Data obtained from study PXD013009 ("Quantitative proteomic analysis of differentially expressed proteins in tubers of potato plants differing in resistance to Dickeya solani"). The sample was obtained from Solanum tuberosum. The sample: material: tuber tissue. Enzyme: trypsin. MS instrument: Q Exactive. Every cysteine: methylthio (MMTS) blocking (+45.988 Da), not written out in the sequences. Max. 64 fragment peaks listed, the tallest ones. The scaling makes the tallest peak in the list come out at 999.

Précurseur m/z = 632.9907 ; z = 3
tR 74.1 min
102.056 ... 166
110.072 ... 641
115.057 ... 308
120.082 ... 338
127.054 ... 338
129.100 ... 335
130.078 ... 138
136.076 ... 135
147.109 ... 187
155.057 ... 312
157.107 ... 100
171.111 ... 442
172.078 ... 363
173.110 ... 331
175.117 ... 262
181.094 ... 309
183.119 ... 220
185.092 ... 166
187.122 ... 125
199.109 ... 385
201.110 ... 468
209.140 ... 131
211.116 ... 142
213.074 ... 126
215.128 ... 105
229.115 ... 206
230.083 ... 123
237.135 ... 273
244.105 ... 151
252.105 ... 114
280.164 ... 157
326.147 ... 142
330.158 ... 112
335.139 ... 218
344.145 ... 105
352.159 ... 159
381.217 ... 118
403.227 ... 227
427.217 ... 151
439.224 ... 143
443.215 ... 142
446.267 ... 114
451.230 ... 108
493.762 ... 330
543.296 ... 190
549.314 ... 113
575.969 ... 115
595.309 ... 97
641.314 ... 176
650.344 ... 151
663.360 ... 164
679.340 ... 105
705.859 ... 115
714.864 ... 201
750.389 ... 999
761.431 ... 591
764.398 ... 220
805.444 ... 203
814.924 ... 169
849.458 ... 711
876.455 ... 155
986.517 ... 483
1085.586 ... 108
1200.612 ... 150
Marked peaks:
102.06: Imm-E
110.07: Imm-H
120.08: Imm-F
157.11: y1-H2O
175.12: y1
344.15: internal-EVD
352.16: b4-H2O
427.22: internal-PTVE
443.22: internal-VEVD
451.23: b5-H2O
493.76: y9^2
543.30: y10^2
549.31: y5
575.97: y16^3
641.31: internal-PTVEVD
650.34: y12^2
663.36: y6
679.34: b7-H2O
705.86: y13-H2O^2
714.86: y13^2
750.39: y7
764.40: y14^2
814.92: y15^2
849.46: y8
986.52: y9
1085.59: y10
1200.61: y11
Peptide call: GNPTVEVDVHVSNGVFAR
ID confidence: 99%
Mods: none
Chemical formula: C82H129N25O27
Error: +0.7 ppm
Intensity explained: 45%
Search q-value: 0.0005
Residues whose order the peaks leave open: G1-N2, G14-A17